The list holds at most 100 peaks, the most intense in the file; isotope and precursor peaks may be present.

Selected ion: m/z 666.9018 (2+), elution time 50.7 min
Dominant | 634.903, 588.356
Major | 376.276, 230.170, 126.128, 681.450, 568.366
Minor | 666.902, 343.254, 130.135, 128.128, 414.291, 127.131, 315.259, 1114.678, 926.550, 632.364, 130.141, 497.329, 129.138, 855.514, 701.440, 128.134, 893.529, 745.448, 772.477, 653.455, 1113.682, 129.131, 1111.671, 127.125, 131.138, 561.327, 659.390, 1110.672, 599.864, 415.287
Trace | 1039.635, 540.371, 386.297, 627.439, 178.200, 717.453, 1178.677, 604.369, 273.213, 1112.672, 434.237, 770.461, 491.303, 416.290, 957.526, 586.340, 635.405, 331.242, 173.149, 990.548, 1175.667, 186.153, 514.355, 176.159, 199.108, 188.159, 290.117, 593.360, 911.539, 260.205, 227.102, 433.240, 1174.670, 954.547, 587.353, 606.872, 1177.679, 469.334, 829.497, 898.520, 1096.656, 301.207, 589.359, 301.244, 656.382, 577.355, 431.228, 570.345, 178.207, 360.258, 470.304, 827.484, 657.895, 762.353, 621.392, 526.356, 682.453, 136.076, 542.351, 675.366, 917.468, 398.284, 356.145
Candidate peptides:
1) (+229.16)-LAM(+15.99)AIPDK(+229.16) 99%
Modifications: a TMT 6/10/11-plex tag on the N-terminus, oxidation on M3 and a TMT 6/10/11-plex tag on K8 | Monoisotopic mass: 1331.7889 Da | Precursor error: +0.1 ppm | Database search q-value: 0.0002 | Neutral mass: 1331.789 Da
What each peak is:
- p-CH4SO^2, 634.903
- y3, 588.356
- y1, 376.276
- tag ion, 230.170
- tag reporter, 126.128
- b5-CH4SO, 681.450
- b4-CH4SO, 568.366
- p^2, 666.902
- b1, 343.254
- tag reporter, 130.135
- tag reporter, 128.128
- b2, 414.291
- tag reporter, 127.131
- a1, 315.259
- y7-CH4SO, 926.550
- b4, 632.364
- tag reporter, 130.141
- b3-CH4SO, 497.329
- tag reporter, 129.138
- y6-CH4SO, 855.514
- y4, 701.440
- tag reporter, 128.134
- b7-CH4SO, 893.529
- b5, 745.448
- y5, 772.477
- tag reporter, 129.131
- tag reporter, 127.125
- tag reporter, 131.138
- b3, 561.327
- a2, 386.297
- a5, 717.453
- a4, 604.369
- y2, 491.303
- b7, 957.526
- p-CH4SO^2 M+1, 635.405
- y7, 990.548
- AM(+15.99)A internal, 290.117
- y3 M+1, 589.359
- y3-H2O, 570.345
- p-H2O^2, 657.895
- b5-CH4SO M+1, 682.453

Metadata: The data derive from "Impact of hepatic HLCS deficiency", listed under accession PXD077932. In terms of species, the sample is from Mus musculus. The sample: run type: fraction series; material: liver; genotype: Hlcs floxed; time: 24 h fasted; tmt mix: eGFP-injected control and iCre-injected Hlcs liver knockout; fraction: 7. Protein digestion was performed with trypsin. MS/MS on Orbitrap Fusion Lumos, fragmentation by HCD.